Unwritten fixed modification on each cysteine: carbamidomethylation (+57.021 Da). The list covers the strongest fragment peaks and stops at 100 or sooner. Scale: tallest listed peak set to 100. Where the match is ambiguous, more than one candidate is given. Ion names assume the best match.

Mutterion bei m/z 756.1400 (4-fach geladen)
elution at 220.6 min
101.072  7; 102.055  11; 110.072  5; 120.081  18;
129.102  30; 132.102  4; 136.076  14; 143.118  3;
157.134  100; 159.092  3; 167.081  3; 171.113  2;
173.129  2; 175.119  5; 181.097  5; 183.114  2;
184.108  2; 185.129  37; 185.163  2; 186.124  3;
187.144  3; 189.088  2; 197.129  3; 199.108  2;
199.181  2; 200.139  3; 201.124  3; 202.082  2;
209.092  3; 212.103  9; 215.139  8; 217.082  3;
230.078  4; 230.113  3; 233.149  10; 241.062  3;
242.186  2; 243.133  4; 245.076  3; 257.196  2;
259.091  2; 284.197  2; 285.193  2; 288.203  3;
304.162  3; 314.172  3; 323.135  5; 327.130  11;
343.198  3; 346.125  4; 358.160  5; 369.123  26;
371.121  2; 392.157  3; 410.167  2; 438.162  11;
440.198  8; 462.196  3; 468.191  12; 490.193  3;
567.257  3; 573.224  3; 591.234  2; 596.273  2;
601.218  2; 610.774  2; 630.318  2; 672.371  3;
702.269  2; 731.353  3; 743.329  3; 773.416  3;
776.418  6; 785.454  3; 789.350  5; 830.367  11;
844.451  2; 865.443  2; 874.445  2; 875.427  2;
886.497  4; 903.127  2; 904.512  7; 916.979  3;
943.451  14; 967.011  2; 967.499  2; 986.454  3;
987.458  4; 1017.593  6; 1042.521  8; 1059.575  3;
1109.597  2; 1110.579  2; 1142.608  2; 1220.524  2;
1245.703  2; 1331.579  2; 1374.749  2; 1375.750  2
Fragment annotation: 132.102 (y1) | 233.149 (y2) | 776.418 (y7) | 904.512 (y8) | 1017.593 (y9) | 1245.703 (y11) | 1374.749 (y12) | 916.979 (y16^2+) | 1109.597 (y20^2+) | 903.127 (y24^3+) | 185.129 (b2) | 314.172 (b3) | 215.139 (y2-H2O) | 343.198 (y3-H2O) | 886.497 (y8-H2O) | 157.134 (a2) | 285.193 (int. GKV) | 327.130 (int. PND) | 346.125 (int. SEE) | 358.160 (int. IED) | 490.193 (int. PNDY) | 101.072 (immonium Q) | 102.055 (immonium E) | 136.076 (immonium Y) | 1375.750 (y12 M+1)
Call: AIEPNDYTGKVSEEIEDIIKKGETQTL with an M+1 precursor (very likely)
PTMs: none; Formula: C131H214N32O49; Matched intensity: 44%; Species: Homo sapiens; Order not shown by the fragments: A1-I2, P4-Y7, T8-V11, S12-I15, D17-I18, K21-Q25

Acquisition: Organism(s): Homo sapiens. Experimental condition: material: peripheral blood mononuclear cells; treatment: inflammatory stimulation; extract: cytoplasmic protein fraction; method: Q Exactive, shotgun LC-MS/MS. Spectra were acquired by HCD fragmentation.